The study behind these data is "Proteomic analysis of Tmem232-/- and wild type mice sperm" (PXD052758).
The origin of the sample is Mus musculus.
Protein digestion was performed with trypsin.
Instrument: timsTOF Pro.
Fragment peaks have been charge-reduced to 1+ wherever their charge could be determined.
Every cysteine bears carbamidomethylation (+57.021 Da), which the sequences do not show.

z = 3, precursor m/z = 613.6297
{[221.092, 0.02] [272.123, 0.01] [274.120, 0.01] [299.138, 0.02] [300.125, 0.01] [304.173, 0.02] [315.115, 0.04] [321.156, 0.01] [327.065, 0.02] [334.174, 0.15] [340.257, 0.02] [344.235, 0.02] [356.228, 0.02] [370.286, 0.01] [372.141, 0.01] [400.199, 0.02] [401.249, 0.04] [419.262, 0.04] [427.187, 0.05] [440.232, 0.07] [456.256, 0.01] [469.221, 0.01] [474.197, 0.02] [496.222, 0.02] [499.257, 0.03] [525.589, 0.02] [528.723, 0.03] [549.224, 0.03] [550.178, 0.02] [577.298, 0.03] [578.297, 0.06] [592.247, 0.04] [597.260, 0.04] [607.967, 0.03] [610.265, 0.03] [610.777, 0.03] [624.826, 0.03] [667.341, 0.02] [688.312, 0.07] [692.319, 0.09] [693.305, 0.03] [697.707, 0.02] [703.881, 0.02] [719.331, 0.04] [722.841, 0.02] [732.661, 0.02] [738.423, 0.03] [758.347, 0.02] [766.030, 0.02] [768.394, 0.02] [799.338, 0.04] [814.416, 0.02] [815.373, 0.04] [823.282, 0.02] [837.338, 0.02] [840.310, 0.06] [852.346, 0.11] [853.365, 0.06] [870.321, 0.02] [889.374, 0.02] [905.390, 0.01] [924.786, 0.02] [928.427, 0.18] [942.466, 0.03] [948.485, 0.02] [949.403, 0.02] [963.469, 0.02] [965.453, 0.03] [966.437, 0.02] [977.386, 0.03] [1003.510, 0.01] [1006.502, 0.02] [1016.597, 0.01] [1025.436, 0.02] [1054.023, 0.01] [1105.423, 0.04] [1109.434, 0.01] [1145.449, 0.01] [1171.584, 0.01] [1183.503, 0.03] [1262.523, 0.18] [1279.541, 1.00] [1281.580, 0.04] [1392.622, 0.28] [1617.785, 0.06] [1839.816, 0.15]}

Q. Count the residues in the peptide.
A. It has 15 residues.

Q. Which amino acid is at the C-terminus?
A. Arginine (R)

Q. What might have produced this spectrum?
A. GYLLLPGCLCDHHQR
Chance of being right: 99%
Close rivals: n/a

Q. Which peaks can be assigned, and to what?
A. y3 +HQR = 440.232; y4 +H = 577.298; y5 +D = 692.319; y6 +C = 852.346; y7 +L = 965.453; y10 +PGC = 1279.541; y11 +L = 1392.622; b2 +GY = 221.092; b3 +L = 334.174; y10-NH3 = 1262.523; y11-NH3++ = 688.312; precursor-NH3+++ = 607.967; int CL = 274.120; int LLL = 340.257; int CDHH = 550.178

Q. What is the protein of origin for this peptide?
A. Protein SPMIP9 (Spmip9, Q9DAG4), residues 149 to 163.